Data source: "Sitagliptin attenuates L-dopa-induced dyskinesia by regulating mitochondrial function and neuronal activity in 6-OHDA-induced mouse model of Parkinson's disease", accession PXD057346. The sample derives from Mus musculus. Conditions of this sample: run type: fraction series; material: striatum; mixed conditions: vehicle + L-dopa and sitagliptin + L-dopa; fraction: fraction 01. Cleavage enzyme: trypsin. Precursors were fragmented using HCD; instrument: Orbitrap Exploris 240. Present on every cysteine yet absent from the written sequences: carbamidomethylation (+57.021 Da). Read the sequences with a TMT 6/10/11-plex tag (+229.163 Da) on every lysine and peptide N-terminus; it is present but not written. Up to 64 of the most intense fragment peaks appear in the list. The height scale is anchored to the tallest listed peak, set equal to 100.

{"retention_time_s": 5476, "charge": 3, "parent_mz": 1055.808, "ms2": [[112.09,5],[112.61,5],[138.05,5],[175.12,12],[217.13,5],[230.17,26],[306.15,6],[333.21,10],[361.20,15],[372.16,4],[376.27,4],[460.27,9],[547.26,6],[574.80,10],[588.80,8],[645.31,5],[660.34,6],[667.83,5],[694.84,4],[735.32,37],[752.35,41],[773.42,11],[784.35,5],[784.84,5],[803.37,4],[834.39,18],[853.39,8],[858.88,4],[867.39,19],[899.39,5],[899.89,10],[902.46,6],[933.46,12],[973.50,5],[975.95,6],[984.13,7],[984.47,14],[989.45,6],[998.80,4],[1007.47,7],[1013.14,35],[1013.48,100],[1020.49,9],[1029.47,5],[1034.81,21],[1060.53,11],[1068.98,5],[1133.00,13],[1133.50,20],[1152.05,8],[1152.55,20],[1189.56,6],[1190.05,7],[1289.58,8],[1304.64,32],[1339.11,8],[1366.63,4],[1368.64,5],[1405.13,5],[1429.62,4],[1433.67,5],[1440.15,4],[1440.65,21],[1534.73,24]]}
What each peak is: {"imm(R-17)": 112.09, "y(1)": 175.12, "cleaved tag": 230.17, "y(2)": 306.15, "a(1)": 333.21, "b(1)": 361.20, "b(2)": 460.27, "y(5)-64": 547.26, "b(8)^2+": 588.80, "y(6)-64": 660.34, "b(4)": 735.32, "y(7)-64": 773.42, "b(11)^2+": 784.35, "b(11)^2+ isotope": 784.84, "b(5)": 834.39, "b(13)^2+": 899.39, "y(8)-64": 902.46, "b(6)": 933.46, "y(9)-64": 973.50, "b(7)": 1020.49, "y(10)-64": 1060.53, "y(12)-64": 1304.64, "y(12)": 1368.64, "y(14)-64": 1534.73}
Peptide call: MVCDVVSRM[Oxidation]EDTEPFSAELLSAM[Oxidation]MR [leaning, 80%]; alternatively MVCDVVSRM[Oxidation]EDTEPFSAELLSAMM[Oxidation]R [doubtful, 10%]
The doubt is over which residue is modified.
Protein: Guanine nucleotide-binding protein G(o) subunit alpha (Gnao1, P18872); Location: 106-130; Protein's organism: Mus musculus